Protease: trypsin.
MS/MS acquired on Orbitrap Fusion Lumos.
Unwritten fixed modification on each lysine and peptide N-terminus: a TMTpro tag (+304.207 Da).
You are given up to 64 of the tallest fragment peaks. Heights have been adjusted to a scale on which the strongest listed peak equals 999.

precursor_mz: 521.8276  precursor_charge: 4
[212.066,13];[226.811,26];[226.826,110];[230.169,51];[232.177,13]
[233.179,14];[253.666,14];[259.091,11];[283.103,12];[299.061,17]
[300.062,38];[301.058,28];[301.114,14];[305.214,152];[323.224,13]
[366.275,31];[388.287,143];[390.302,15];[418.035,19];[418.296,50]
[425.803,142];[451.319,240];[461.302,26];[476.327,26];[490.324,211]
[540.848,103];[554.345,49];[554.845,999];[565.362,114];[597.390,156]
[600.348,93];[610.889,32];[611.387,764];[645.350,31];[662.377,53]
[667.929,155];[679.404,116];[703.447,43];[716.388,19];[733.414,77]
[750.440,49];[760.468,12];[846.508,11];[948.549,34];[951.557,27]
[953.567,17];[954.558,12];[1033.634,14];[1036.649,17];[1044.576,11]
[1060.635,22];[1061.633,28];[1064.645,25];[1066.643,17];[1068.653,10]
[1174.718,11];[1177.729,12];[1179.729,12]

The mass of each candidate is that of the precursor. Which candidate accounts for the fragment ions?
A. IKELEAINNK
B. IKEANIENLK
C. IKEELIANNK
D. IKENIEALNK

Answer: C

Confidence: near certain
Assignments:
- 451.319: y1
- 565.362: y2
- 679.404: y3
- 750.440: y4
- 418.296: b1
- 425.803: b2^2
- 490.324: b3^2
- 554.845: b4^2
- 611.387: b5^2
- 667.929: b6^2
- 703.447: b7^2
- 760.468: b8^2
- 662.377: y3-NH3
- 733.414: y4-NH3
- 390.302: a1
- 259.091: internal EE
- 305.214: cleaved tag